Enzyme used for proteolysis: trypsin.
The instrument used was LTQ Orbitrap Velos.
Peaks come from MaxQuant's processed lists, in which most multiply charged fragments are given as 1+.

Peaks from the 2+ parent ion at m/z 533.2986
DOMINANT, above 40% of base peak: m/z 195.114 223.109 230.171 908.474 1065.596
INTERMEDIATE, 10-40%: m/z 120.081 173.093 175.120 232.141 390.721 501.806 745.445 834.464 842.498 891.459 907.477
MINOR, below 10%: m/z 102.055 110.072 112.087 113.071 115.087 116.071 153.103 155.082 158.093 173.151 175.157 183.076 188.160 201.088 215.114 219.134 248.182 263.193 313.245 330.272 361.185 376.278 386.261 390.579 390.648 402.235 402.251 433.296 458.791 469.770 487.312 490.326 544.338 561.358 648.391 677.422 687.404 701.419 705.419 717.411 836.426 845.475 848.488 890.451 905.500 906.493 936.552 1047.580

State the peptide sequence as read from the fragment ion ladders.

Charge 2+ and m/z 533.2986 put the neutral mass of the precursor at 1064.583 Da.

y-ion ladder, read starting at the C-terminus, from H2O plus a proton (19.018):
y1 175.120: +156.102 = R
y2 232.141: +57.021 = G
y3 361.185: +129.044 = E
y(n) 936.552: +575.367 = a gap that this step does not resolve
From the end of the y ladder to the whole peptide (MH+): 129.04 = E

b series, read from the N-terminus, beginning at a proton (1.007):
b2 201.088: +200.081 = a gap that could be A + E, or C + P
b4 705.419: +504.331 = a gap that could be F + K(+229.16)
b5 834.464: +129.045 = E
Step from the final b ion to the whole peptide (MH+ - H2O): 213.12 = a gap that could be G + R, or N + V

Across the two ladders, b 201.088 to the complement of y 936.552: 71.04 = A

So far the sequence reads EA[504.331 Da]EGR, with masses in place of the unread parts.

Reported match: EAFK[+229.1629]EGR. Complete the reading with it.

Gap 504.331 -> FK[+229.1629] (504.326)
Its calculated mass is 1064.582 Da, and the precursor gives 1064.583.

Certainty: 98%
Explained peaks:
a1	102.055
R-NH3 immonium	112.087
F immonium	120.081
y1-NH3	158.093
a2	173.093
y1	175.120
b2-H2O	183.076
b2	201.088
y2-NH3	215.114
intact tag	230.171
y2	232.141
y3	361.185
a4	677.422
b4-H2O	687.404
y4-NH3	701.419
b4	705.419
b5	834.464
y5-NH3	848.488
y6	936.552
precursor	1065.596